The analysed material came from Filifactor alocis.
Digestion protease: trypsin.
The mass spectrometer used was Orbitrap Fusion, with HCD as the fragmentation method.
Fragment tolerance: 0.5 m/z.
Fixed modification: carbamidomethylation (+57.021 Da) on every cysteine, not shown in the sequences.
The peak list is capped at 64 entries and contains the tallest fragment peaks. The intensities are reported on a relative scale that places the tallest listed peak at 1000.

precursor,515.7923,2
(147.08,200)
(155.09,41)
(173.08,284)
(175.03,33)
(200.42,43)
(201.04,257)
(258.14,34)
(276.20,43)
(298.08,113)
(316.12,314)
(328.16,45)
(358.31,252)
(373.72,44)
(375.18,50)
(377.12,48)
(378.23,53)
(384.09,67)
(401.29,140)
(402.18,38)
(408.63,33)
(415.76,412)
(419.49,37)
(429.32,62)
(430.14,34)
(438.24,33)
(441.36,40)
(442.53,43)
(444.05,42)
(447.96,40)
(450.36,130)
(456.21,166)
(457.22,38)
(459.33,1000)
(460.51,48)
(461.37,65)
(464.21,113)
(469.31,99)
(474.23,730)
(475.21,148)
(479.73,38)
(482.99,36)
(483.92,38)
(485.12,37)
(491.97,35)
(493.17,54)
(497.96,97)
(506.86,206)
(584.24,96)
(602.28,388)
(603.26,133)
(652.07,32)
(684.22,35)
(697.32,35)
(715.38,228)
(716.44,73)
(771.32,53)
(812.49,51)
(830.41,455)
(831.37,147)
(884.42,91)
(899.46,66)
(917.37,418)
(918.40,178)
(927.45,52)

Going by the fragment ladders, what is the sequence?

Precursor (2+) at m/z 515.7923: neutral mass 1029.570 Da.

Starting from water plus a proton (19.018), the y series reads from the C-terminus:
y1 147.08: +128.06 = K/Q
y2 276.20: +129.12 = E
y3 377.12: +100.92 = T
y4 474.23: +97.11 = P
y5 602.28: +128.05 = K/Q
y6 715.38: +113.10 = L/I
y7 830.41: +115.03 = D
y8 917.37: +86.96 = S
What is left from the last y ion to MH+: 113.21 = L/I

Stepping through the b ions from the N-terminus, beginning from a proton (1.007):
b2 201.04: +200.03 = a gap, perhaps A + E, or L/I + S, or T + V
b3 316.12: +115.08 = D
b4 429.32: +113.20 = L/I
b(n) 884.42: +455.10 = a gap that this step does not resolve
MH+ - H2O - last b ion: 128.15 = K/Q

The matched peptide reads LSDIKPTEK and has a calculated mass of 1029.571 Da. The mass differences alone cannot distinguish L from I or K from Q.

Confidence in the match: 0.99
Annotation:
y1	147.08
y2	276.20
y3	377.12
y4	474.23
y5	602.28
y6	715.38
y6 2+	358.31
y7	830.41
y7 2+	415.76
y8	917.37
y8 2+	459.33
b2	201.04
b3	316.12
b4	429.32
b8	884.42
y2-H2O	258.14
y4-H2O	456.21
y5-H2O	584.24
y6-H2O	697.32
y7-H2O	812.49
y8-H2O	899.46
y8-H2O 2+	450.36
b3-H2O	298.08
a2	173.08
parent-H2O 2+	506.86
y4 M+1	475.21
y5 M+1	603.26
y6 M+1	716.44
y7 M+1	831.37
y8 M+1	918.40